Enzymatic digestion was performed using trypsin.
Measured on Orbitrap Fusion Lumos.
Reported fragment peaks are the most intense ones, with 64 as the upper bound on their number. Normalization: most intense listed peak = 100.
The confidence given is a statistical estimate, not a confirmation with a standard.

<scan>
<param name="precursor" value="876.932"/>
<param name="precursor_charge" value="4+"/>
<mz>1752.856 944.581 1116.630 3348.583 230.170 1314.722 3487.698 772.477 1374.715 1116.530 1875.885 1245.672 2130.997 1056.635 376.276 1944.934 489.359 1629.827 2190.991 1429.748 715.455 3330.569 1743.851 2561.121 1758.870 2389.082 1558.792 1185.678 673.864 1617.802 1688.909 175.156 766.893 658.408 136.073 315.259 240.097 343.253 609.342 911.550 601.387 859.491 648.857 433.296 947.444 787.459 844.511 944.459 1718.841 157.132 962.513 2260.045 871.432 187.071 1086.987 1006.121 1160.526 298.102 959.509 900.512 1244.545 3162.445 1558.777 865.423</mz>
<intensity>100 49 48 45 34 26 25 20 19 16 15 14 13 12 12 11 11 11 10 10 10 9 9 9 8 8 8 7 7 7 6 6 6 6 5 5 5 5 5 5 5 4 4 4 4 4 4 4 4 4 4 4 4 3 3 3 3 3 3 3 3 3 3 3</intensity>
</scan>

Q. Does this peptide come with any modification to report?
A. Yes; a TMT 6/10/11-plex tag on the N-terminus, a TMT 6/10/11-plex tag on K2 and a TMT 6/10/11-plex tag on K25.

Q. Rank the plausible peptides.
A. [TMT6plex]-IK[TMT6plex]EDGDEEGEGEEAEDEEQRGPELK[TMT6plex]
Certainty: confident

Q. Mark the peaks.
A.
376.276,y1
489.359,y2
715.455,y4
772.477,y5
1056.635,y7
1185.678,y8
1314.722,y9
1429.748,y10
1558.792,y11
1629.827,y12
1758.870,y13
944.459,y14^2
1944.934,y15
2130.997,y17
2260.045,y18
2389.082,y19
2561.121,y21
3162.445,y24
343.253,b1
944.581,b4
1116.630,b6
1245.672,b7
1374.715,b8
1617.802,b11
1875.885,b13
2190.991,b16
1160.526,b17^2
1006.121,b23^3
911.550,y6-17
648.857,y9-18^2
871.432,y13-17^2
1086.987,b16-18^2
315.259,a1
1752.856,prec^2
187.071,internal EG
230.170,cleaved tag

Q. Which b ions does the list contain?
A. b1, b4, b6, b7, b8, b11, b13, b16, b17 and b23.

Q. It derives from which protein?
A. Transcription elongation factor SPT6 (Supt6h, Q62383), residues 492 to 516.